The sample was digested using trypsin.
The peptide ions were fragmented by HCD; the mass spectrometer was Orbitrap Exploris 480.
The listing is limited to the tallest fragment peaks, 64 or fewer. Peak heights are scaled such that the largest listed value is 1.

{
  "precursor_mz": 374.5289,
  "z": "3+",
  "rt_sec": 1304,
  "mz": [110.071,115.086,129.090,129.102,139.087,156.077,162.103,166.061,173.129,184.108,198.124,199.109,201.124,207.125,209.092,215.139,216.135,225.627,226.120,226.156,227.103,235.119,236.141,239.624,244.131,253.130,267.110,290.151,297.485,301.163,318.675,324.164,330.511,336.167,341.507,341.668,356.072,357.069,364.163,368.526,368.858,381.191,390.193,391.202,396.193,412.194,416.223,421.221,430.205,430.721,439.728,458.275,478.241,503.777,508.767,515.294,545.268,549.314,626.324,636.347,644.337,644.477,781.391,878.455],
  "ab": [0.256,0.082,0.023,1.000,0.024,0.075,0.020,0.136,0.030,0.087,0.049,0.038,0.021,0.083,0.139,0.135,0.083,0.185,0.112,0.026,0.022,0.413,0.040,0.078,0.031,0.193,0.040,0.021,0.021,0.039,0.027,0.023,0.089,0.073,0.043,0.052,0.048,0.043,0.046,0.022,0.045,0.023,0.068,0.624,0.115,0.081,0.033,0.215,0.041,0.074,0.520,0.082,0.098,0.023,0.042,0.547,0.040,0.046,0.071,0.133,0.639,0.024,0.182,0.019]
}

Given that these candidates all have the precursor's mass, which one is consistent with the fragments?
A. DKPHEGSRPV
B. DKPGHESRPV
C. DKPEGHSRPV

A (DKPHEGSRPV). The b and y ion matches total 12 for A, 8 for B and 8 for C.

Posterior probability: 99%
Peak labels:
mz,ion
110.071,immonium H
207.125,int PH-CO
215.139,y2
216.135,a2
226.120,b2-H2O
226.156,int KP
227.103,b2-NH3
235.119,int PH
239.624,b4++
244.131,b2
267.110,int HE
301.163,int GSR
364.163,int PHE
368.526,precursor-H2O+++
368.858,precursor-NH3+++
391.202,y7++
430.205,int EGSR
430.721,y8-H2O++
439.728,y8++
458.275,y4
478.241,b4
503.777,y9++
515.294,y5
626.324,y6-H2O
644.337,y6
781.391,y7
878.455,y8